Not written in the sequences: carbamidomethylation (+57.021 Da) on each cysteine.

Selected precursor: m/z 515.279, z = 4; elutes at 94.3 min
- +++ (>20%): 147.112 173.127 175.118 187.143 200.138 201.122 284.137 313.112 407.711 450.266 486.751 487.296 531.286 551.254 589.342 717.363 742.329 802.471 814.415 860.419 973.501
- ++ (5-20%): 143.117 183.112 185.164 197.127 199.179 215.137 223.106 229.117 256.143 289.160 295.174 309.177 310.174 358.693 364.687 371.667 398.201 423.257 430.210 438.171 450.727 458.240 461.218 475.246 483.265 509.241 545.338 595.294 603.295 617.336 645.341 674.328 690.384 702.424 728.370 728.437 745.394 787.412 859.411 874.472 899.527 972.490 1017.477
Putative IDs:
* LSVHHAAAQGLIDQGHLYK: 99%
Modified residues: none; Chemical formula: C92H144N28O26; Calculated mass: 2057.0807 Da; Share of listed intensity explained: 30%; Bond coverage: 13 of 18; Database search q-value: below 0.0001; Protein match: Envoplakin-like (LOC115575925, A0A671U1Y1); Position in protein: 1898-1916
Fragment matches: 147.112 (y1); 173.127 (a2); 183.112 (b2-18); 201.122 (b2); 310.174 (y2); 358.693 (b7^2); 364.687 (y6-17^2); 423.257 (y3); 438.171 (int(DQGH)); 458.240 (b9^2); 486.751 (b10^2); 617.336 (y5); 645.341 (b6); 728.370 (y6-17); 745.394 (y6); 787.412 (b8); 860.419 (y7); 972.490 (b10); 973.501 (y8)

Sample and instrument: Sample source (organism): Sparus aurata. Recorded for this sample: material: skin mucus; treatment: repeated net-handling. The proteins underwent trypsin digestion. Spectra were acquired on Q Exactive.